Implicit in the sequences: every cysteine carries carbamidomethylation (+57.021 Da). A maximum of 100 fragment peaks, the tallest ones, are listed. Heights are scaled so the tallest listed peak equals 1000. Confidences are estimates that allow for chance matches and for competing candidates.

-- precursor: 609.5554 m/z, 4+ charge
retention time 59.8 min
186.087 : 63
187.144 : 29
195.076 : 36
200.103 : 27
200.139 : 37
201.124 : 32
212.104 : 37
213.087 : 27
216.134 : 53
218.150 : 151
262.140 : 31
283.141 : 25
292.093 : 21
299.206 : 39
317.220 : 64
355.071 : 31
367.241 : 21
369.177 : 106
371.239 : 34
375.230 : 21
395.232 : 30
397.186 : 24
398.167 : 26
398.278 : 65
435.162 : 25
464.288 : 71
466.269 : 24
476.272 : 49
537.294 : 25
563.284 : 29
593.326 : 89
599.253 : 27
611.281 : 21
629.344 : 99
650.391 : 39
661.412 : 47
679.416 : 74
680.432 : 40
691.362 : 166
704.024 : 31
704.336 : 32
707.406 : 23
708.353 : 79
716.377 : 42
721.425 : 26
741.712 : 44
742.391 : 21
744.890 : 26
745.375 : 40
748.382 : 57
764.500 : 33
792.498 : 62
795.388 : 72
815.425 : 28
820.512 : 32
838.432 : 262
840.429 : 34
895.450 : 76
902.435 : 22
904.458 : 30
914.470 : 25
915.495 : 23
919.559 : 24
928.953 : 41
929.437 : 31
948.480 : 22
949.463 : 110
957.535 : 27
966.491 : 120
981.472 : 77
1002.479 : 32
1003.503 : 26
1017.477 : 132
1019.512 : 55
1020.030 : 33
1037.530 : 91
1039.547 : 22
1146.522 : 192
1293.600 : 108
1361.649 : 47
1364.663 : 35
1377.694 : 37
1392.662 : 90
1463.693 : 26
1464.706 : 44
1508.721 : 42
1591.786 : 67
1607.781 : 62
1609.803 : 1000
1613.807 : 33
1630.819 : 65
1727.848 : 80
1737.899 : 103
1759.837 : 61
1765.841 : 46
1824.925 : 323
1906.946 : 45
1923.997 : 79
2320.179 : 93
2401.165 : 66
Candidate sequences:
* DPNANVSKPIRFDWSDEFVAK (confidence 0.99)
PTMs: none | Molecular formula: C110H163N29O34 | Mass error: +0.3 ppm | Matched intensity: 45% | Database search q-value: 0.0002 | Source protein: Spermidine synthase (SPE3, Q59Z50) | Residues: 249-269 | Observed mass: 2434.192 Da | Residues whose order the peaks leave open: N3-A4, P9-D13, A20-K21
Annotated peaks: 186.09: internal-NA, 195.08: b2-H2O, 200.14: y2-H2O, 201.12: y2-NH3, 212.10: internal-PN, 213.09: b2, 216.13: internal-SK, 218.15: y2, 283.14: internal-PNA, 299.21: y3-H2O, 317.22: y3, 397.19: internal-PNAN, 398.17: b4, 464.29: y4, 593.33: y5, 611.28: b6, 629.34: internal-PIRFD, 708.35: y6, 741.71: y19+++, 795.39: y7, 815.43: internal-PIRFDW, 904.46: y15-NH3++, 981.47: y8, 1591.79: y13-H2O, 1609.80: y13, 1727.85: b15, 1737.90: y14, 1824.93: y15, 1924.00: y16, 2320.18: y20

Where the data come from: The material is from Candida albicans. Recorded for this sample: strain: T0; genotype: wild type; material: cells; medium: YPD; time: exponential phase (OD 1.0-1.5). The protein sample was treated with trypsin for digestion. Instrument | Q Exactive.